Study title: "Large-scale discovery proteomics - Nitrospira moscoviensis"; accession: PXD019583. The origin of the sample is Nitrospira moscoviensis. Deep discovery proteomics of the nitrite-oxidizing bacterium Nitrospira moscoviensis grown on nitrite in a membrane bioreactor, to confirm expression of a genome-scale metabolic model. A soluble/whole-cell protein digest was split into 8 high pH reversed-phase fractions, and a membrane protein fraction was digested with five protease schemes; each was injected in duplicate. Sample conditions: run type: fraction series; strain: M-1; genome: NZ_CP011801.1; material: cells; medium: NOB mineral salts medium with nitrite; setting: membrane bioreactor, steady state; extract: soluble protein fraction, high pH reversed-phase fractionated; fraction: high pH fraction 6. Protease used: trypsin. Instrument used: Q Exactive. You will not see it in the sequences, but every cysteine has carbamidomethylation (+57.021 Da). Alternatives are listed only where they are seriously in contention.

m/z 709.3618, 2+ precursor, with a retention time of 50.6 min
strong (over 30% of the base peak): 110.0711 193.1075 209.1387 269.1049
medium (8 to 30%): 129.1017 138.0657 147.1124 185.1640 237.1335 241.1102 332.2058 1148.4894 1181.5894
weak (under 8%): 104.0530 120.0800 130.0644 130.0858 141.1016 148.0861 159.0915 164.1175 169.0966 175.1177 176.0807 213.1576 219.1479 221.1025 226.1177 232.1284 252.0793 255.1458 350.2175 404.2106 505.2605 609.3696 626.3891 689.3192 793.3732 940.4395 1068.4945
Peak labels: [(175.1177, "y1 +R"), (793.3732, "y7"), (940.4395, "y8 +F"), (1068.4945, "y9 +Q"), (1181.5894, "y10 +L"), (237.1335, "b2 +HV"), (350.2175, "b3 +L"), (255.1458, "y2-NH3"), (689.3192, "y6-NH3"), (332.2058, "b3-H2O"), (209.1387, "a2"), (185.1640, "internal VL-CO"), (213.1576, "internal VL"), (110.0711, "immonium H"), (120.0800, "immonium F")]
Assignment: HVLQFSGETFPR [highly likely, 90%]
PTMs: none
Calculated mass: 1416.7150 Da
Error: -4.2 ppm
Explained intensity: 44%
Bonds covered: 5 of 11
Source protein: Putative Fe-S oxidoreductase (NITMOv2_4340, A0A0K2GIF4)
Residues: 155-166
Organism: Nitrospira moscoviensis
Precursor neutral mass: 1416.709 Da